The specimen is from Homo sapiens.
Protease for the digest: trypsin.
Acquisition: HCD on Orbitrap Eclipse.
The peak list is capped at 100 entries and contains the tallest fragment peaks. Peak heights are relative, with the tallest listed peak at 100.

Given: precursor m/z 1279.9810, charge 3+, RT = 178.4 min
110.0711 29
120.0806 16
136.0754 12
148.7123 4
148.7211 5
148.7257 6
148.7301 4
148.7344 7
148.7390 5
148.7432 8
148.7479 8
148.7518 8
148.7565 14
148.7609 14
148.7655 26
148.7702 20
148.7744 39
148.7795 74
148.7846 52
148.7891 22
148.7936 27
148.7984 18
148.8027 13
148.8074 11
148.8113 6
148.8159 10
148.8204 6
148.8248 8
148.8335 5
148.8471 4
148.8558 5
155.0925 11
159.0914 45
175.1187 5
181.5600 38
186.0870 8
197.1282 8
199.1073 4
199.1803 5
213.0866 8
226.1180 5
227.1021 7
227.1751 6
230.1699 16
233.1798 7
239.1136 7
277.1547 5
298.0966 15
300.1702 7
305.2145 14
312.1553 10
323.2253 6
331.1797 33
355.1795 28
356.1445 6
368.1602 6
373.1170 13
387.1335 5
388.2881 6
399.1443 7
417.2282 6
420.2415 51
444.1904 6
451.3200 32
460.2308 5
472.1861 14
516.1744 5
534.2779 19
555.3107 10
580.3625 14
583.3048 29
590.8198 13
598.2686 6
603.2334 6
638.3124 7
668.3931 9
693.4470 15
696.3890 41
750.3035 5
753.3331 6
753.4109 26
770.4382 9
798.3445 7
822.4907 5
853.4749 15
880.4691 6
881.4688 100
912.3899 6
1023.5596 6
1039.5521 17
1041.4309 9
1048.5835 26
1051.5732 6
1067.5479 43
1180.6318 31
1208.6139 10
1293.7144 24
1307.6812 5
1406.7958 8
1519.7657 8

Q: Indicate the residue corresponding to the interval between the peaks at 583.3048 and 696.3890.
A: Peak-to-peak difference 113.0842; matches leucine or isoleucine (L/I), residue mass 113.0841.

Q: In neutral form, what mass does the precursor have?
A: The calculation (m/z − 1.00728) × 3 returns 3836.921 Da.

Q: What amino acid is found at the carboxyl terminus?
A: Lysine [K].

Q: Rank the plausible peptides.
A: [+304.2071]-DYLGQWLLIYFGFTHC[+57.0215]PDVC[+57.0215]PEELEK[+304.2071] (0.99)

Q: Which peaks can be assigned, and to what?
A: immonium H (110.07), immonium F (120.08), immonium Y (136.08), immonium W (159.09), whole tag (305.21), int PDV (312.16), int PEE (356.14), int YFG (368.16), int C[+57.0215]PD (373.12), int C[+57.0215]PE (387.13), int THC[+57.0215] (399.14), b(1) (420.24), y(1) (451.32), int C[+57.0215]PDV (472.19), int C[+57.0215]PEE (516.17), a(2) (555.31), y(2) (580.36), b(2) (583.30), int PEELE (598.27), a(3) (668.39), y(3) (693.45), b(3) (696.39), b(4) (753.41), y(4) (822.49), a(5) (853.47), b(5) (881.47), a(6) (1039.55), y(6) (1048.58), b(6) (1067.55), b(7) (1180.63), y(7) (1208.61), b(8) (1293.71), y(8) (1307.68), b(9) (1406.80), y(10) (1519.77)